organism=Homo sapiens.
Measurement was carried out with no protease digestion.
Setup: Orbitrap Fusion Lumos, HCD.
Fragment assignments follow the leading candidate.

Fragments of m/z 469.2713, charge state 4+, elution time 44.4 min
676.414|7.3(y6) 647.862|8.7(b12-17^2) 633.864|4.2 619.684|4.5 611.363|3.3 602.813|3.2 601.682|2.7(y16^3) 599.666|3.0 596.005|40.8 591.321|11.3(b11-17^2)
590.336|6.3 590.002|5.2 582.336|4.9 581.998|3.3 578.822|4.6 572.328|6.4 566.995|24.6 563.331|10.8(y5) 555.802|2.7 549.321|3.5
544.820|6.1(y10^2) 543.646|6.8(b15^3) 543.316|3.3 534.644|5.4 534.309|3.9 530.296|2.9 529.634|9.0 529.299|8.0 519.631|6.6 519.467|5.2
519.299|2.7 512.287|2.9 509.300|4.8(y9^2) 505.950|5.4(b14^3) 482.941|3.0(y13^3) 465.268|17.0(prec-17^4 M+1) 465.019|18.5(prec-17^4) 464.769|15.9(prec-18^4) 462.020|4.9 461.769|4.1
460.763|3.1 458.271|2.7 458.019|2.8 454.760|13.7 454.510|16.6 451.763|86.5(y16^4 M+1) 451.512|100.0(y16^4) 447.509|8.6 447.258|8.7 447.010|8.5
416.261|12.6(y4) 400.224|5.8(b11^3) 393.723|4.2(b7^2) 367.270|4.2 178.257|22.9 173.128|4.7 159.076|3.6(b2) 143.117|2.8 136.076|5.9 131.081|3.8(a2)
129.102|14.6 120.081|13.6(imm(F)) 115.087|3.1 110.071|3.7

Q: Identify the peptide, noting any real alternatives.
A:
  ASLRMARANARLFGIRA (near certain, 99%)